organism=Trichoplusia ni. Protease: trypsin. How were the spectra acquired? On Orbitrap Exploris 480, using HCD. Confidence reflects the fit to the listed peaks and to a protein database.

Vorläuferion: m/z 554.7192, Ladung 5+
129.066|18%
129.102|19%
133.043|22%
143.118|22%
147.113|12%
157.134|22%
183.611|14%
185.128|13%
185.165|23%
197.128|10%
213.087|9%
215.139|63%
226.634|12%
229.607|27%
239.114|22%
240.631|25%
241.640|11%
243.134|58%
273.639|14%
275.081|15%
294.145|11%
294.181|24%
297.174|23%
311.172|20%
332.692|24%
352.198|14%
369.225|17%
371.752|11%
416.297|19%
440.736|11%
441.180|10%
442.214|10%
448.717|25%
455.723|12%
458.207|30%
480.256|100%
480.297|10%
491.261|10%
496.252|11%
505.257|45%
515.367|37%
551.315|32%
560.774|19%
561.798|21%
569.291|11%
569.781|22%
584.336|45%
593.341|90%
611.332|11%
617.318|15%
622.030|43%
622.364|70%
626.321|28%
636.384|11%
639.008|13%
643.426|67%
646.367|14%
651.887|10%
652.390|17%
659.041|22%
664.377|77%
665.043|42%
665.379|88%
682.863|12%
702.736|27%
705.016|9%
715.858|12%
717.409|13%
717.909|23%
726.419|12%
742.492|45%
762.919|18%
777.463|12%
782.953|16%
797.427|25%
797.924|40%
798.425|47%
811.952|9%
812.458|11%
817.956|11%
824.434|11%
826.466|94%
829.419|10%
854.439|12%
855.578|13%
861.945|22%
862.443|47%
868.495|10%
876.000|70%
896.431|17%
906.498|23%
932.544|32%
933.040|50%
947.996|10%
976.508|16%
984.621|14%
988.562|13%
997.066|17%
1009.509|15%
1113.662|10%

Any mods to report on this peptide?
No.

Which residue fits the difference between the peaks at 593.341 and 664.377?
The peaks are 71.036 apart, matching alanine (A) with residue mass 71.037.

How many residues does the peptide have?
The peptide has 24 residues.

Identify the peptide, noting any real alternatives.
HTLQLALELVSSRHAEELVQVLRK (99%)

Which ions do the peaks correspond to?
480.256 b4 | 826.466 y14²⁺ | 593.341 b5 | 665.379 y17³⁺ M+1 | 664.377 b6 | 622.364 y16³⁺ M+1 | 876.000 y15²⁺ | 643.426 y5 | 215.139 int TL | 243.134 int LE | 933.040 y16²⁺ M+1 | 584.336 y15³⁺ | 742.492 y6 | 622.030 y16³⁺ | 665.043 y17³⁺ | 515.367 y4 | 551.315 y14³⁺ | 932.544 y16²⁺ | 702.736 y18³⁺ | 240.631 b4²⁺ | 332.692 b6²⁺ | 297.174 b5²⁺ | 906.498 b8 | 157.134 int LA-CO | 239.114 b2 | 416.297 y3 | 129.102 y1-H2O | 997.066 y17²⁺ | 782.953 y13²⁺ | 352.198 b3 | 984.621 y8 | 646.367 b6-H2O | 639.008 b17³⁺ | 185.128 int LA | 855.578 y7 | 777.463 b7 | 726.419 y19³⁺ | 147.113 y1 | 817.956 y14-NH3²⁺ | 371.752 y6²⁺ | 636.384 a6 | 1113.662 y9 | 197.128 int TL-H2O

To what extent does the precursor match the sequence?
Theoretical m/z 554.7205; mass error -2.3 ppm.